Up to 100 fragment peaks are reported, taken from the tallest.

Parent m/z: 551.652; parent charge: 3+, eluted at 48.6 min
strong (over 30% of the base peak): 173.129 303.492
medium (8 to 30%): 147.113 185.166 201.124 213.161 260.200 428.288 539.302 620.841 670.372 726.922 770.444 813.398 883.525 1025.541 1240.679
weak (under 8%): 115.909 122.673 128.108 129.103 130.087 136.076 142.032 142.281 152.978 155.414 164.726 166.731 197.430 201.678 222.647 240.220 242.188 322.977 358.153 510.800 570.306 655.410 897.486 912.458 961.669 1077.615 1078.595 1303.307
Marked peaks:
147.113 y1 +K
260.200 y2 +L
428.288 y4 +PA
655.410 y6 +VQ
770.444 y7 +D
883.525 y8 +L
510.800 y9 2+ +H
1077.615 y10 +G
539.302 y10 2+
1240.679 y11 +Y
620.841 y11 2+
670.372 y12 2+ +V
726.922 y13 2+ +L
201.124 b2 +TV
129.103 y1-H2O
130.087 y1-NH3
242.188 y2-H2O
173.129 a2
185.166 internal VL-CO
213.161 internal VL
358.153 internal YGH
136.076 Imm-Y
Call: TVLVYGHLDVQPALK, probability 0.99
PTMs: none | Theoretical neutral mass: 1651.9297 Da | Share of listed intensity explained: 68% | Backbone bonds with an ion: 11 of 14 | Protein's organism: Drosophila melanogaster | Measured neutral mass: 1651.934 Da | Stretches of unproven order: T1-V2, V10-Q11, P12-A13

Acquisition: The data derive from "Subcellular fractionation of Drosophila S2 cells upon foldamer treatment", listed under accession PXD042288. The sample originates from Drosophila melanogaster. The study examines how synthetic foldamers that mimic double-stranded DNA affect the chromatin-bound proteome, with a focus on interference with the origin recognition complex. Drosophila cells were grown with 10 µM foldamer or without foldamer for 48 h, then separated into subcellular fractions for proteomic comparison. Sample conditions: material: cultured cells; medium: Schneider's Drosophila medium; time: 48 h. The digest was prepared with trypsin. Fragmentation: HCD; instrument: Q Exactive HF.